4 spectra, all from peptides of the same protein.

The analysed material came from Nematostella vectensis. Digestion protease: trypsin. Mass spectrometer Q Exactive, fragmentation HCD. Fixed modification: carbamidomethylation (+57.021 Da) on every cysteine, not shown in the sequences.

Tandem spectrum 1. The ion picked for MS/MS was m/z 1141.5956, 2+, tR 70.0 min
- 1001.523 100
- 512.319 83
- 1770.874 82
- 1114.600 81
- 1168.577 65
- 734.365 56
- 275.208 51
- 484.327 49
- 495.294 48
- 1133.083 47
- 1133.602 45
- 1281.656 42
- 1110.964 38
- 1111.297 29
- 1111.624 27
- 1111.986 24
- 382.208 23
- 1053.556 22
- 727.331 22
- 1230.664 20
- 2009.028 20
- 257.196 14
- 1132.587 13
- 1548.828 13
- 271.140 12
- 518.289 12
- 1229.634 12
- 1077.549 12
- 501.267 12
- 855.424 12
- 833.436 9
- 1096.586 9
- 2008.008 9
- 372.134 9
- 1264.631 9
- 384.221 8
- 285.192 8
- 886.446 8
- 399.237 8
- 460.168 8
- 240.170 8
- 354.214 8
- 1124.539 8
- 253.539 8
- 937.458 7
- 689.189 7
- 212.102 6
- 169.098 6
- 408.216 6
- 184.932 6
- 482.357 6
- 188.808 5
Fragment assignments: 1001.523 [y9]; 512.319 [b5]; 1770.874 [y16]; 1114.600 [y10]; 1168.577 [b11]; 734.365 [y6]; 275.208 [y2]; 484.327 [a5]; 495.294 [b5-NH3]; 1133.083 [prec-NH3²⁺]; 1281.656 [b12]; 382.208 [b4-NH3]; 1053.556 [b10]; 2009.028 [b19 M+1]; 257.196 [a3]; 1132.587 [prec-H2O²⁺]; 1548.828 [b15]; 271.140 [int(GVN)]; 518.289 [y4]; 1229.634 [y11]; 1077.549 [y20²⁺]; 501.267 [y4-NH3]; 833.436 [y7]; 1096.586 [y10-H2O]; 2008.008 [b19]; 372.134 [int(PNC)]; 1264.631 [b12-NH3]; 285.192 [b3]; 886.446 [y8-H2O]; 399.237 [b4]; 460.168 [int(SEQD)]; 937.458 [b9-NH3]; 212.102 [int(PN)]; 169.098 [b2-NH3]
Putative IDs: {"KGVNLPNCAVDLPAVSEQDKK": "near certain"}

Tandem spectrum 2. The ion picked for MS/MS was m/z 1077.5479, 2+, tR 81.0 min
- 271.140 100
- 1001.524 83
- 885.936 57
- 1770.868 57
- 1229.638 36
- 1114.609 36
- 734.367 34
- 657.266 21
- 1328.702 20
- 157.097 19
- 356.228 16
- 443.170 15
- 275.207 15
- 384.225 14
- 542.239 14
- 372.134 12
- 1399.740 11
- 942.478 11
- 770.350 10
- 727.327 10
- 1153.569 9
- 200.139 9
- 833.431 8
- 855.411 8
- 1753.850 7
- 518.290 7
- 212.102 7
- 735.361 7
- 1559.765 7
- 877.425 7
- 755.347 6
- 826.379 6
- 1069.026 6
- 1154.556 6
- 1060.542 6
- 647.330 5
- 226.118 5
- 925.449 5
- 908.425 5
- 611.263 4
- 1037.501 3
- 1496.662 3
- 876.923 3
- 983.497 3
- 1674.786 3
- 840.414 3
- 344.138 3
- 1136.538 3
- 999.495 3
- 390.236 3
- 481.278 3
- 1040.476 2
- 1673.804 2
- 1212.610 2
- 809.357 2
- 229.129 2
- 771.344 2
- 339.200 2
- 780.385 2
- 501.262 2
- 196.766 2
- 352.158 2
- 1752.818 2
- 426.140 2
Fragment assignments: 271.140 [b3]; 1001.524 [y9]; 885.936 [y16²⁺]; 1770.868 [y16]; 1229.638 [y11]; 1114.609 [y10]; 734.367 [y6]; 657.266 [int(PNCAVD)]; 1328.702 [y12]; 157.097 [b2]; 356.228 [a4]; 443.170 [int(PNCA)]; 275.207 [y2]; 384.225 [b4]; 542.239 [int(PNCAV)]; 372.134 [int(PNC)]; 1399.740 [y13]; 942.478 [y17²⁺]; 1153.569 [b11]; 833.431 [y7]; 1753.850 [y16-NH3]; 518.290 [y4]; 212.102 [int(PN)]; 1559.765 [y14]; 877.425 [y16-NH3²⁺]; 755.347 [b7]; 826.379 [b8]; 1069.026 [prec-NH3²⁺]; 647.330 [y5]; 925.449 [b9]; 908.425 [b9-NH3]; 876.923 [y16-H2O²⁺]; 983.497 [y9-H2O]; 1136.538 [b11-NH3]; 999.495 [y18²⁺]; 390.236 [y3]; 481.278 [b5]; 1040.476 [b10]; 1673.804 [y15]; 1212.610 [y11-NH3]; 809.357 [b8-NH3]; 780.385 [y14²⁺]; 501.262 [y4-NH3]
Putative IDs: {"GVNLPNCAVDLPAVSEQDKK": "near certain"}

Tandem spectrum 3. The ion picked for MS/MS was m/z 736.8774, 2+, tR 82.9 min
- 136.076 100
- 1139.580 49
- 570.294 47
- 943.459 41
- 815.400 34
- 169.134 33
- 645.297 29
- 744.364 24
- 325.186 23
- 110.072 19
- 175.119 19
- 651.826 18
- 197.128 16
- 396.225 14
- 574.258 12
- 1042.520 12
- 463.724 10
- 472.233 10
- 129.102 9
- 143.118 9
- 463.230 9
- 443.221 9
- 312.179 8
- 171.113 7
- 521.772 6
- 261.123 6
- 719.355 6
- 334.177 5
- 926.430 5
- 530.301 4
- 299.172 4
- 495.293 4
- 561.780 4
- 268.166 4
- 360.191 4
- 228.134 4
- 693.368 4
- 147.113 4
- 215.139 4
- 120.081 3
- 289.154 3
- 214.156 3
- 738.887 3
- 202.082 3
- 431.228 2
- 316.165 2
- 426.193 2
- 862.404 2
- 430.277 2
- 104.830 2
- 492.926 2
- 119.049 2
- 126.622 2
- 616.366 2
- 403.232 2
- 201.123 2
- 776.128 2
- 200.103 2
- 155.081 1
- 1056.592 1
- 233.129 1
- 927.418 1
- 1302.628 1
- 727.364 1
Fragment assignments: 136.076 [imm Y]; 1139.580 [y10]; 570.294 [y10²⁺]; 943.459 [y8]; 815.400 [y7]; 169.134 [int(PV-CO)]; 645.297 [y5]; 744.364 [y6]; 325.186 [int(PVQ)]; 110.072 [imm H]; 175.119 [y1]; 651.826 [y11²⁺]; 197.128 [int(PV)]; 396.225 [int(PVQA)]; 574.258 [y4]; 1042.520 [y9]; 463.724 [y8-NH3²⁺]; 472.233 [y8²⁺]; 143.118 [a2]; 443.221 [y3]; 312.179 [y2]; 171.113 [b2]; 521.772 [y9²⁺]; 261.123 [int(YP)]; 334.177 [b3]; 926.430 [y8-NH3]; 530.301 [b5]; 299.172 [int(VQA)]; 495.293 [int(PVQAV)]; 561.780 [y10-NH3²⁺]; 360.191 [int(YPV)]; 228.134 [int(VQ)]; 431.228 [b4]; 316.165 [b3-H2O]; 426.193 [y3-NH3]; 403.232 [a4]; 200.103 [int(QA)]; 233.129 [int(YP-CO)]
Putative IDs: {"GLYPVQAVAMMHR": "near certain"}

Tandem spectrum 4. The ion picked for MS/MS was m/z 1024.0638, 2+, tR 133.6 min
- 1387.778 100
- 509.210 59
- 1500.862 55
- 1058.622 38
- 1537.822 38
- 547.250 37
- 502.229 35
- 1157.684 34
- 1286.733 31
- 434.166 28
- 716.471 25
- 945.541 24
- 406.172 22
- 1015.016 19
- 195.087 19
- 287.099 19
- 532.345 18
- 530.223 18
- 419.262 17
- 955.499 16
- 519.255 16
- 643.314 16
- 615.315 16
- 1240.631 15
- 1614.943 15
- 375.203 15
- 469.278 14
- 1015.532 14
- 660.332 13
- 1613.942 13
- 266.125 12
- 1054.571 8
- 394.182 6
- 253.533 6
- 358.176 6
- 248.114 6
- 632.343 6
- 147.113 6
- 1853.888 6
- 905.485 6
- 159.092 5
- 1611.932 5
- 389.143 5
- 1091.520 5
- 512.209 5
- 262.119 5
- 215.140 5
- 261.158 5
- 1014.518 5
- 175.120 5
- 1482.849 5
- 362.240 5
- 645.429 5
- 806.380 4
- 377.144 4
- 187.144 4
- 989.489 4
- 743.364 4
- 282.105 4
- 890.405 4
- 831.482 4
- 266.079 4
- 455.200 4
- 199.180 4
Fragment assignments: 1387.778 [y13]; 1500.862 [y14]; 1058.622 [y10]; 547.250 [b5]; 1157.684 [y11]; 1286.733 [y12]; 434.166 [b4]; 716.471 [y7]; 945.541 [y9]; 406.172 [a4]; 287.099 [b3]; 532.345 [y5]; 530.223 [b5-NH3]; 419.262 [y4]; 519.255 [a5]; 643.314 [b6-NH3]; 1614.943 [y15 M+1]; 375.203 [int(NFL)]; 1015.532 [prec-NH3²⁺]; 660.332 [b6]; 1613.942 [y15]; 632.343 [a6]; 147.113 [y1]; 262.119 [int(NF)]; 215.140 [int(IT)]; 261.158 [int(FL)]; 1482.849 [y14-H2O]; 362.240 [y3]; 645.429 [y6]; 377.144 [int(DNF)]; 187.144 [int(IT-CO)]; 989.489 [b9]; 743.364 [b7-H2O]
Putative IDs: {"GDNFLITEVLNDALLGSKK": "very likely"}

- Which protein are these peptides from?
  Pyruvate kinase (NEMVEDRAFT_v1g157664, A7RER9).

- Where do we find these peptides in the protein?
  GDNFLITEVLNDALLGSKK (184-202), KGVNLPNCAVDLPAVSEQDKK (202-222), GVNLPNCAVDLPAVSEQDKK (203-222), GLYPVQAVAMMHR (363-375).

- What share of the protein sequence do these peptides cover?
  Sequence coverage is 9% (52 of 556 residues).